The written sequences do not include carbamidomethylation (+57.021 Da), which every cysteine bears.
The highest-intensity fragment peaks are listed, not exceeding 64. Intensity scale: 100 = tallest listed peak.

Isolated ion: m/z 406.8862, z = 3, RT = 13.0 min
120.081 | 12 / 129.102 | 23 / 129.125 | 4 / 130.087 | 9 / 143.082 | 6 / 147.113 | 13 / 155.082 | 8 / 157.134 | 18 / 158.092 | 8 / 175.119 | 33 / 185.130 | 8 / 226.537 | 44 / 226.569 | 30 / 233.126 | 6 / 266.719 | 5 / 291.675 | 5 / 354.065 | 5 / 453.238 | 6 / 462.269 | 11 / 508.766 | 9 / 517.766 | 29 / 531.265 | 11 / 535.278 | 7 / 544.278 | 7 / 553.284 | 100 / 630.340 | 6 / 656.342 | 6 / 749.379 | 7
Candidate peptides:
1. LAERGETSSLR (0.99)
Elemental formula: C49H87N17O19
Monoisotopic mass: 1217.6364 Da
Error: +0.3 ppm
Share of listed intensity explained: 55%
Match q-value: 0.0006
Order taken from the database: G5-E6, S8-L10
Explained peaks:
a2	157.134
y1-NH3	158.092
y1	175.119
b2	185.130
y8^2	453.238
y4	462.269
y9-H2O^2	508.766
y9^2	517.766
y10-H2O^2	544.278
y10^2	553.284
b6	656.342
y7	749.379

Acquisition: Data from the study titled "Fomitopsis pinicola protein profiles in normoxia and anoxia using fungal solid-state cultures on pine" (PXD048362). The sample was sourced from Fomitopsis pinicola. Digest: trypsin. The measurements were made on Orbitrap Exploris 480.